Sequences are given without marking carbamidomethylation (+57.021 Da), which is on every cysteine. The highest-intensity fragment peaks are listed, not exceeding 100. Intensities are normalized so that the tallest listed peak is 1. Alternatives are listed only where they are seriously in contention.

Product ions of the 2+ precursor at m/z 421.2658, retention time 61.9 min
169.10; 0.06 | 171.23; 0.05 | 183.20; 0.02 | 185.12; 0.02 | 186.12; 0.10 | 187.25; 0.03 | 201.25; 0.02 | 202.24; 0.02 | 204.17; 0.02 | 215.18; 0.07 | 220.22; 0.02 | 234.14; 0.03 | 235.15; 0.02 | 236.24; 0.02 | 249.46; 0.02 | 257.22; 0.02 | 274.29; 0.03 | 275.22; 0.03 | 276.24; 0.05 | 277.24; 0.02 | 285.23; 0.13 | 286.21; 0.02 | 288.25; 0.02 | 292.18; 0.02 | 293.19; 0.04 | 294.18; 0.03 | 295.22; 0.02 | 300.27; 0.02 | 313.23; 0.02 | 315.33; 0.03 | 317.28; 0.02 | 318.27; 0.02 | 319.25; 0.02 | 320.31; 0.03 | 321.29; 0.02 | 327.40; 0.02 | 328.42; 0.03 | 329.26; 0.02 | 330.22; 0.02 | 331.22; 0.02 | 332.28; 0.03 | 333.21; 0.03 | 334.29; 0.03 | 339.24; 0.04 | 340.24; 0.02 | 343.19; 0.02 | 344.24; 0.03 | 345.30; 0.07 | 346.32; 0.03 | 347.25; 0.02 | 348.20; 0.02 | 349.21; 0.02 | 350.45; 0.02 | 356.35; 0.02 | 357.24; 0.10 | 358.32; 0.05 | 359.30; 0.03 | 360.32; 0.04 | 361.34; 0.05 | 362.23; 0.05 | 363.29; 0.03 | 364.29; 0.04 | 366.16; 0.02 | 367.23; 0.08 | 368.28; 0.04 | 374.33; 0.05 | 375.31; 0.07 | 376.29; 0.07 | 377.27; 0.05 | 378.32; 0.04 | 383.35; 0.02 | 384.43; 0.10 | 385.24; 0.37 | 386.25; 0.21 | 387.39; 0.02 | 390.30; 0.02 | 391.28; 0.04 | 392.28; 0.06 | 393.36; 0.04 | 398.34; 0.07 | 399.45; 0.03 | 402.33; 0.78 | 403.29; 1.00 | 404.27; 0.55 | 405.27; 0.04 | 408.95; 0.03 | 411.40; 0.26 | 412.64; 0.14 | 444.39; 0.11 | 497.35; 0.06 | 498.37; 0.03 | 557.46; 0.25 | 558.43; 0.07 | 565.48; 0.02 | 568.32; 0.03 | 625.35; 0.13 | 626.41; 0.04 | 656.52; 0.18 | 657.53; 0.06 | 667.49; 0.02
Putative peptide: GQVIVAVR
P(correct): 99%
Not ruled out: none
Calculated mass: 840.5181 Da
Explained intensity: 17%
Bonds covered: 6 of 7
From protein: Dermatopontin (DPT, Q07507)
Residues: 53-60
Taxon: Homo sapiens
Neutral mass: 840.517 Da
Termini: one end was not made by the enzyme
Peak assignments: 169.10 = b2-NH3 | 186.12 = b2 | 274.29 = y2 | 285.23 = b3 | 345.30 = y3 | 398.34 = b4 | 444.39 = y4 | 497.35 = b5 | 557.46 = y5 | 558.43 = y5 13C | 568.32 = b6 | 656.52 = y6 | 657.53 = y6 13C | 667.49 = b7

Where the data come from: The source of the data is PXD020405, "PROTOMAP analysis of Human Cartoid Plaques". The sample under study is from Homo sapiens. Sample details: material: carotid atherosclerotic plaque tissue; clinical group: carotid atherosclerosis; method: SDS-PAGE in-gel tryptic digest, label-free LC-MS/MS; fraction: gel band 21. enzyme=trypsin. Fragmentation technique: CID. Fragment masses are of low resolution, good to about 0.5 m/z.